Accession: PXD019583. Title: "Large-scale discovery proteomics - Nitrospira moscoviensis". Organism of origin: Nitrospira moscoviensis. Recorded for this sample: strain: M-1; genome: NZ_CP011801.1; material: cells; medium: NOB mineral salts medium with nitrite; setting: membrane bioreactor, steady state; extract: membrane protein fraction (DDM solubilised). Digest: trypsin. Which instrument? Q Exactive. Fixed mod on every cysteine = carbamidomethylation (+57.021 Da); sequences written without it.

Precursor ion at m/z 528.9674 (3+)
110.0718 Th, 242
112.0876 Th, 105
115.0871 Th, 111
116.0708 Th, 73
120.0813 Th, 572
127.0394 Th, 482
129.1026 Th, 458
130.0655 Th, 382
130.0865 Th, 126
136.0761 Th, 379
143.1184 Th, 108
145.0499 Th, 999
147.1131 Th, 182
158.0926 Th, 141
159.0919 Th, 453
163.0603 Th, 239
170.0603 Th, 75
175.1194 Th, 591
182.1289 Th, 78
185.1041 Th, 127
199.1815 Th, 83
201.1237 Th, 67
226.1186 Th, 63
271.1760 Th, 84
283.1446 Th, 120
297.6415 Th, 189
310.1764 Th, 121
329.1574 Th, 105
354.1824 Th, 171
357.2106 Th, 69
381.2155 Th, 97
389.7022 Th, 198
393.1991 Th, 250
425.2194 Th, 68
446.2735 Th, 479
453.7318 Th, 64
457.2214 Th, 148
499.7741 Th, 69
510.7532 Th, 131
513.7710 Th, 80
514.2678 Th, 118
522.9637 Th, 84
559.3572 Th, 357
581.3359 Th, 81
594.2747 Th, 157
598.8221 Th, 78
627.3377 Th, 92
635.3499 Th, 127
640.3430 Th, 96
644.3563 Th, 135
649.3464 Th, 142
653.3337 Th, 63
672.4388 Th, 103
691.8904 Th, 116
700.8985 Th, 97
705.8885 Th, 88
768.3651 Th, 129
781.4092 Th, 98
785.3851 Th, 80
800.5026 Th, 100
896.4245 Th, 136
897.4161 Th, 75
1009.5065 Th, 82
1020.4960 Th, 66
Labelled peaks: 112.0876: immonium R-NH3 | 158.0926: y1-NH3 | 175.1194: y1 | 185.1041: b1 | 271.1760: y2-NH3 | 393.1991: b6²⁺ | 446.2735: y4 | 513.7710: b8²⁺ | 514.2678: b4 | 522.9637: prec-H2O³⁺ | 559.3572: y5 | 598.8221: b10²⁺ | 635.3499: y11-H2O²⁺ | 640.3430: b11-H2O²⁺ | 644.3563: y11²⁺ | 649.3464: b11²⁺ | 653.3337: b5-NH3 | 672.4388: y6 | 691.8904: y12-H2O²⁺ | 700.8985: y12²⁺ | 705.8885: b12²⁺ | 768.3651: b6-NH3 | 785.3851: b6 | 800.5026: y7 | 896.4245: b7-NH3 | 1009.5065: b8-NH3
Interpretation: (+27.99)-RLSERDQLIGTLR (90%)
Mods: formylation on the N-terminus; Elemental formula: C66H117N23O22; Monoisotopic mass: 1583.8744 Da; Precursor mass error: +3.8 ppm; Intensity explained: 35%; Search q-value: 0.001; Neutral mass: 1583.880 Da